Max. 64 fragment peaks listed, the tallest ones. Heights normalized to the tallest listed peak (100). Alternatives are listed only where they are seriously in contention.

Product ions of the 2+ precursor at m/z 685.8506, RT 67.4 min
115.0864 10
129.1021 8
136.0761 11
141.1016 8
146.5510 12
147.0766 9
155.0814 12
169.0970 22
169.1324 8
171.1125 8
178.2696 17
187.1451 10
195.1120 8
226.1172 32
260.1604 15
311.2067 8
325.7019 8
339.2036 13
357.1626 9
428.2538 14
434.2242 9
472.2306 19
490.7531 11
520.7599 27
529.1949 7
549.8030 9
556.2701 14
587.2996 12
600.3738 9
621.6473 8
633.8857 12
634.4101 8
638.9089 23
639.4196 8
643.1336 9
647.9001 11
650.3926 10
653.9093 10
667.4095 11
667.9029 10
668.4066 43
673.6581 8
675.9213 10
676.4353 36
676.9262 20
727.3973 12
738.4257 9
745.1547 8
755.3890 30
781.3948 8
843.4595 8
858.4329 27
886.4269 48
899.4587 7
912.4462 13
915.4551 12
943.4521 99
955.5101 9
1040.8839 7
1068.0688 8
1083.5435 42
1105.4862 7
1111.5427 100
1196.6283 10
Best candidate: LERMGPAMGPALGA
Match confidence: secure, 99%
Chemical formula: C58H99N17O17S2
Calculated mass: 1369.6846 Da
Share of listed intensity explained: 50%
Backbone bonds with an ion: 7 of 13
From protein: Heterogeneous nuclear ribonucleoprotein M (HNRNPM, P52272)
Residues: 589-602
Measured neutral mass: 1369.687 Da
Order not shown by the fragments: L1-G5, P6-A7, G13-A14
Interpreted peaks: 147.0766 y2 | 260.1604 y3 | 428.2538 y5 | 587.2996 b5 | 755.3890 b7 | 886.4269 b8 | 943.4521 b9 | 472.2306 b9(2+) | 520.7599 b10(2+) | 1111.5427 b11 | 556.2701 b11(2+) | 727.3973 a7 | 858.4329 a8 | 915.4551 a9 | 1083.5435 a11 | 226.1172 internal GPA | 339.2036 internal GPAL | 357.1626 internal MGPA

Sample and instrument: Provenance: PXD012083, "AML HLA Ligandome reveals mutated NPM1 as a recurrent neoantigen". Sample species: Homo sapiens. Enzyme field: none; sample not digested. Fragmentation type: HCD.